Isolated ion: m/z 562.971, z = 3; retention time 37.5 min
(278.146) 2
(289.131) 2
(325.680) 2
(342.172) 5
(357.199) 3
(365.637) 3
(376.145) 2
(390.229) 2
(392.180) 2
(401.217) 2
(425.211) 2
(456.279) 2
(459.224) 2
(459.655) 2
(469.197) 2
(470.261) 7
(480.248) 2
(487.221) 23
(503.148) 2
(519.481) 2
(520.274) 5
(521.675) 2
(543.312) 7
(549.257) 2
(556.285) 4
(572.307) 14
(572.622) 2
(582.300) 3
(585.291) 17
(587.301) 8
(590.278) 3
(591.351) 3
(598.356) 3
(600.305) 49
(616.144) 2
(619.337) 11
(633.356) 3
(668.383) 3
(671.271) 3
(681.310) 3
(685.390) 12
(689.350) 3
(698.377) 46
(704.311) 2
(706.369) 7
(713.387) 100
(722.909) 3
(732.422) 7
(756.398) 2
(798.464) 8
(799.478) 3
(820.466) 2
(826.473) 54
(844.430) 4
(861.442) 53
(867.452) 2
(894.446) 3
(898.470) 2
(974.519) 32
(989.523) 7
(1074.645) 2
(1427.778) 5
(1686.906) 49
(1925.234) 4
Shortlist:
1. DRNTLIIYLDKVSH (0.99)
Modified residues: none | Elemental formula: C75H123N21O23 | Calculated mass: 1685.9101 Da | Explained intensity: 82% | Cleavages seen: 9 of 13 | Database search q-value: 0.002 | Taxon: Homo sapiens
What each peak is: {"y(3)+": 342.172, "b(6)++": 357.199, "IIY internal": 390.229, "YLD internal": 392.180, "LDKV internal": 456.279, "a(4)+": 459.224, "y(4)+": 470.261, "b(4)+": 487.221, "YLDK internal": 520.274, "b(9)-NH3++": 543.312, "a(5)+": 572.307, "b(5)-H2O+": 582.300, "y(5)+": 585.291, "b(5)+": 600.305, "a(6)+": 685.390, "y(6)+": 698.377, "b(6)+": 713.387, "b(12)++": 722.909, "a(7)+": 798.464, "a(7)+ 13C": 799.478, "b(7)+": 826.473, "y(7)-NH3+": 844.430, "y(7)+": 861.442, "y(8)+": 974.519, "b(8)+": 989.523, "b(12)-NH3+": 1427.778, "precursor+": 1686.906}

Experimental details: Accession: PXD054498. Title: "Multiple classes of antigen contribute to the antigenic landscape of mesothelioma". Sample from Homo sapiens. Sample details: material: pleural effusion cells; clinical group: epithelioid malignant pleural mesothelioma; extract: HLA class I peptides (W6/32 immunoprecipitation). The analysis was done without digesting the sample with a protease. MS used: Bruker Daltonics timsTOF series.